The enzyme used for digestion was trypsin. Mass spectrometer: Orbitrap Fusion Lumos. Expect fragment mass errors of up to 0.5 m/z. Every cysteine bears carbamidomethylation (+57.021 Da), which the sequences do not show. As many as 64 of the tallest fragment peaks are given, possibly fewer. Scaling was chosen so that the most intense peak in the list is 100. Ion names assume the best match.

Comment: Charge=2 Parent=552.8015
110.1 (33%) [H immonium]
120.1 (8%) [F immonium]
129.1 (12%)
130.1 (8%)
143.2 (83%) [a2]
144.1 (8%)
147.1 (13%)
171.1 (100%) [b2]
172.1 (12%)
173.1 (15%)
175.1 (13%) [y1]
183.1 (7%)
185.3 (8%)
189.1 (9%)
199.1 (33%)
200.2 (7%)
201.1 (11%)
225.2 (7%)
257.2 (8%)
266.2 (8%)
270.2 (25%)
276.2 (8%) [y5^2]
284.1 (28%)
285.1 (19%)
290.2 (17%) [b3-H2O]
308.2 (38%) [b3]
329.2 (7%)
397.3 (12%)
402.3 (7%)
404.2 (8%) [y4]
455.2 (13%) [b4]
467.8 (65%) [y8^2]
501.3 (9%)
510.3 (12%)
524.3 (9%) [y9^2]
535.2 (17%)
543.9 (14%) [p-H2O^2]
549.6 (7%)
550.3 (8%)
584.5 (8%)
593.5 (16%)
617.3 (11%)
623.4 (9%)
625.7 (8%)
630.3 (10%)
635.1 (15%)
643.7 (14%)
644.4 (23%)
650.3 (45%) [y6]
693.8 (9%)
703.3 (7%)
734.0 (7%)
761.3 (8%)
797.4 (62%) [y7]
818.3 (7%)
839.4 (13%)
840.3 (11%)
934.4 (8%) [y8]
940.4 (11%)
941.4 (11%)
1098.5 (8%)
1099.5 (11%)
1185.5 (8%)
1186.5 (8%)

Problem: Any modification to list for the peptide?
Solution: None to report.

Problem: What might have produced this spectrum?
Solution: GIHFVFATGR
Confidence: firm, 99%

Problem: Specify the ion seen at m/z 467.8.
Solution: m/z 467.8 is identified as y8^2, representing the last 8 residues (HFVFATGR), charge 2+.

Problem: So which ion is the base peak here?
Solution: The ion b2 gives the peak at m/z 171.1; it corresponds to the first 2 residues (GI), charge 1+.

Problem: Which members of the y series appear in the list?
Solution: y1, y4, y5, y6, y7, y8 and y9.